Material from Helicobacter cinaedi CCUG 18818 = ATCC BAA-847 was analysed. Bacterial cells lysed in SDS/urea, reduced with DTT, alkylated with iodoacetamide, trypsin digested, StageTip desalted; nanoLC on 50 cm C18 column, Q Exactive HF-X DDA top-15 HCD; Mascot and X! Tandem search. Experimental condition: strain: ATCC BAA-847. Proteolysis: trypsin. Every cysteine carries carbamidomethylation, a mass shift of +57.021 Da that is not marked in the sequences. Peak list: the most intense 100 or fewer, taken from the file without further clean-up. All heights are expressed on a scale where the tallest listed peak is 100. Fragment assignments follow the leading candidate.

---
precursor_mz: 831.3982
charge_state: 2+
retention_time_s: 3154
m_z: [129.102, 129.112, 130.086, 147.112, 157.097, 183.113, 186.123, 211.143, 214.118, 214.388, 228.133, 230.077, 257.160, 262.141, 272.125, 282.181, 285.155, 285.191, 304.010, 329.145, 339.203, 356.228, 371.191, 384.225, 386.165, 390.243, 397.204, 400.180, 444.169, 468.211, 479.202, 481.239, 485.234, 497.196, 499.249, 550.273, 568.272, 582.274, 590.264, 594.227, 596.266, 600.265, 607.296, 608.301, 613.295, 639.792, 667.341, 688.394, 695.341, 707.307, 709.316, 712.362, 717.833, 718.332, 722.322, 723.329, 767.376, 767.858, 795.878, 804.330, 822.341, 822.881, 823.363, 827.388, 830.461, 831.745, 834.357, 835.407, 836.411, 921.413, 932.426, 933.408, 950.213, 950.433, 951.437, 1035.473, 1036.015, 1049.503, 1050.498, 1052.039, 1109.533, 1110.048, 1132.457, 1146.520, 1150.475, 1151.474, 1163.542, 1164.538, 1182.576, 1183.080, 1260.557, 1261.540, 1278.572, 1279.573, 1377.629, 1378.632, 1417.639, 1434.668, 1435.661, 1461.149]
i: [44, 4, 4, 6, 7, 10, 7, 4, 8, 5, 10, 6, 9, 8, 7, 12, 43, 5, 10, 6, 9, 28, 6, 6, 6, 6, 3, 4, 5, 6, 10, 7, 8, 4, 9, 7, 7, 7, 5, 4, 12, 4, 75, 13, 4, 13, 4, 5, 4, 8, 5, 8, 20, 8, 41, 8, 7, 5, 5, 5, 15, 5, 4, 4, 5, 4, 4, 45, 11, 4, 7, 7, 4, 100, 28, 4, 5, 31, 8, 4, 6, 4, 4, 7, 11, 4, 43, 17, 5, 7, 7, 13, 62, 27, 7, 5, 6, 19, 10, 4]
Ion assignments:
- 129.10: y1-H2O
- 129.11: imm. R
- 130.09: y1-NH3
- 147.11: y1
- 157.10: int(GV)
- 186.12: int(NV-CO)
- 214.12: int(NV)
- 228.13: b3
- 230.08: int(DN)
- 257.16: a4
- 272.13: int(GVD)
- 285.16: b4
- 329.15: int(VDN)
- 356.23: a5
- 371.19: int(VGVD)
- 384.23: b5
- 386.17: int(GVDN)
- 390.24: y3
- 444.17: int(DNVD)
- 481.24: b6-H2O
- 499.25: b6
- 550.27: y4
- 582.27: y10 2+
- 590.26: y5-NH3
- 596.27: b7-NH3
- 607.30: y5
- 608.30: y5 isotope
- 613.30: b7
- 639.79: y11 2+
- 695.34: b8-NH3
- 709.32: y13-NH3 2+
- 712.36: b8
- 717.83: y13 2+
- 718.33: y13 2+ isotope
- 722.32: y6
- 723.33: y6 isotope
- 767.38: y14 2+
- 795.88: y15 2+
- 822.88: prec-NH3 2+
- 827.39: b9
- 835.41: y7
- 836.41: y7 isotope
- 932.43: y8-H2O
- 933.41: y8-NH3
- 950.43: y8
- 951.44: y8 isotope
- 1049.50: y9
- 1050.50: y9 isotope
- 1146.52: y10-NH3
- 1163.54: y10
- 1164.54: y10 isotope
- 1260.56: y11-H2O
- 1261.54: y11-NH3
- 1278.57: y11
- 1279.57: y11 isotope
- 1377.63: y12
- 1378.63: y12 isotope
- 1417.64: y13-NH3
- 1434.67: y13
- 1435.66: y13 isotope
Interpretation: AGVGVDNVDIDGCSRK
ID confidence: 99%
Next best: none close
Calculated monoisotopic mass: 1660.7839 Da
Mass error: -1.2 ppm
Backbone bonds with an ion: 14 of 15
Protein: D-3-phosphoglycerate dehydrogenase (serA, A0AAI8MLS1)
Neutral mass: 1660.782 Da
Order not fixed by the main ion series: S14-R15